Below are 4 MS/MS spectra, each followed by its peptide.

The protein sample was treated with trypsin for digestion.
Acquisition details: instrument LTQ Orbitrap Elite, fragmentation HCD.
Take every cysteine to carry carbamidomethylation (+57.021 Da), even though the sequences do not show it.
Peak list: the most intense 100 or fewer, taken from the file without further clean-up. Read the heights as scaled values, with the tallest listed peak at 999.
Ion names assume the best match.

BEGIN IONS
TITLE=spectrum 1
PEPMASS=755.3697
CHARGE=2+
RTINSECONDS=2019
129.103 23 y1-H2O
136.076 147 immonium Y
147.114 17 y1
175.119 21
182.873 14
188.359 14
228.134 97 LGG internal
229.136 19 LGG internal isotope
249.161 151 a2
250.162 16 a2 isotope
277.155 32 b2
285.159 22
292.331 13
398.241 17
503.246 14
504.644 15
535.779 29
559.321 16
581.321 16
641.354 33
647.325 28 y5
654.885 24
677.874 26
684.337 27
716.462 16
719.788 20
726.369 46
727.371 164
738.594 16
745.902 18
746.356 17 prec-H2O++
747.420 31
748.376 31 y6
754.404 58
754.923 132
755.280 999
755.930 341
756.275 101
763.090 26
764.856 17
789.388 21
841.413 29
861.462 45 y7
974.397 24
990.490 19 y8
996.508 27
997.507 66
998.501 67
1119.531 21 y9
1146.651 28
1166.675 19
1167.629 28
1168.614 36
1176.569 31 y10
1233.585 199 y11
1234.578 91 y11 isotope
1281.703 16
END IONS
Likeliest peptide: YLGGEELTEEEIK
Conf.: confident

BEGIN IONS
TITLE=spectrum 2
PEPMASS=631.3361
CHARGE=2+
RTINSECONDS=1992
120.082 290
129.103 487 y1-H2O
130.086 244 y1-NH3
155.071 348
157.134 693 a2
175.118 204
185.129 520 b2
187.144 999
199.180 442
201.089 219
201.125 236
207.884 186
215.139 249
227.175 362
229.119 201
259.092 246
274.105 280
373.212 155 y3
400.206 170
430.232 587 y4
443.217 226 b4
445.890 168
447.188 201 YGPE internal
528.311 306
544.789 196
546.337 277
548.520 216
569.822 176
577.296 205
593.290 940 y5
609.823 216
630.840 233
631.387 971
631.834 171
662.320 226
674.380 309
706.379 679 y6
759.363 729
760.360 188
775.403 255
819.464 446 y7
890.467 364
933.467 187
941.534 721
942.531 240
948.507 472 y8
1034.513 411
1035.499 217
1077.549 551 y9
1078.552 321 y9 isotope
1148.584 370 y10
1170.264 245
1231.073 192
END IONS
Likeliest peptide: LAEEIIYGPEK
Conf.: confident

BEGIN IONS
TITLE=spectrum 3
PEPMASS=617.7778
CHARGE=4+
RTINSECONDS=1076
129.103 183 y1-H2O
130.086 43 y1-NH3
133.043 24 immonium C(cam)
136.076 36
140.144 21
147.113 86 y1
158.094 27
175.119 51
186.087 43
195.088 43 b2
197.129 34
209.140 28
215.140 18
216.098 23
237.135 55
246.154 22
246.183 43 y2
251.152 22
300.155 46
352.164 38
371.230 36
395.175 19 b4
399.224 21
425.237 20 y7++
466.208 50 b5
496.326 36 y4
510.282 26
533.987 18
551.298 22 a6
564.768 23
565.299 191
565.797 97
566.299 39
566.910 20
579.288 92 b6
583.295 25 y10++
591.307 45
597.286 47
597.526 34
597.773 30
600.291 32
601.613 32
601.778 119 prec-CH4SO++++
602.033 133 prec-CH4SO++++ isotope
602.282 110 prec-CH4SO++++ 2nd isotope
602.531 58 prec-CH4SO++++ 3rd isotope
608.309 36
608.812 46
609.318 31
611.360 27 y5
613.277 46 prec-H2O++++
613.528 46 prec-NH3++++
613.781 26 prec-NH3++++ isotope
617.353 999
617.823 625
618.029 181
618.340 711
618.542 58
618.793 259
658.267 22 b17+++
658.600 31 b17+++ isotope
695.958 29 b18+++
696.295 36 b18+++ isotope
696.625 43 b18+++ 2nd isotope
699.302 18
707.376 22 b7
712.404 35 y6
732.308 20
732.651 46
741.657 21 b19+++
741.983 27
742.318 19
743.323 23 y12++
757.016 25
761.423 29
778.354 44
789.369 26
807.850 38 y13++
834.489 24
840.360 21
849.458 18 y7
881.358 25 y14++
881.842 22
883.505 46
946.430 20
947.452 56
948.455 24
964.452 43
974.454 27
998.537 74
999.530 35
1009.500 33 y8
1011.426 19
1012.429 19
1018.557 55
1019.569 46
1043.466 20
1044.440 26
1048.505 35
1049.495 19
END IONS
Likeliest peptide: HGEAALKM[+15.9949]ECCGVCHTDLHVK
Conf.: confident

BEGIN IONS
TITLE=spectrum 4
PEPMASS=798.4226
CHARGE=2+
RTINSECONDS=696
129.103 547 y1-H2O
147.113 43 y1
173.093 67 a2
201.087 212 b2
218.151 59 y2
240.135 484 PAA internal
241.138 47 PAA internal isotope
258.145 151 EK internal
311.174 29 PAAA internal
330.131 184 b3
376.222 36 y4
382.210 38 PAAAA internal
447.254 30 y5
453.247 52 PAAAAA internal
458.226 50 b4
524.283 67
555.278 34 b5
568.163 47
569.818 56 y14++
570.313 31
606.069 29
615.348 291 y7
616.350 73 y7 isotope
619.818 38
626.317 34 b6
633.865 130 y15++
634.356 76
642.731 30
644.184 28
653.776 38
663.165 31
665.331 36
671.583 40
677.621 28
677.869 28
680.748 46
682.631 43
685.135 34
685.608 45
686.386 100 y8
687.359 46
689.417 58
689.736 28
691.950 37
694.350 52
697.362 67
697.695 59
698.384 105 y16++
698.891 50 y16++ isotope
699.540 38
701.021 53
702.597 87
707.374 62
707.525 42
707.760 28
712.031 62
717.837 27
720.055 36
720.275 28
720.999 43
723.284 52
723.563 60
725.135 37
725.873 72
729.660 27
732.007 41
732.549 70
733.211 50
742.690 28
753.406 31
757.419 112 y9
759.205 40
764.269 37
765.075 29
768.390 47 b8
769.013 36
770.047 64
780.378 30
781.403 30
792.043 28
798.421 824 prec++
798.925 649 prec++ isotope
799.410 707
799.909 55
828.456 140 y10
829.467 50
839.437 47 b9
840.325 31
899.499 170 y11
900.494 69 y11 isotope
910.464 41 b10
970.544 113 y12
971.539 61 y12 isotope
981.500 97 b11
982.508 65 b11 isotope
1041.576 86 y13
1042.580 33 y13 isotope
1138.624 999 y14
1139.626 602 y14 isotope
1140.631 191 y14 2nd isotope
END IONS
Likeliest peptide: AEEKPAAAAAAPAASAAK
Conf.: confident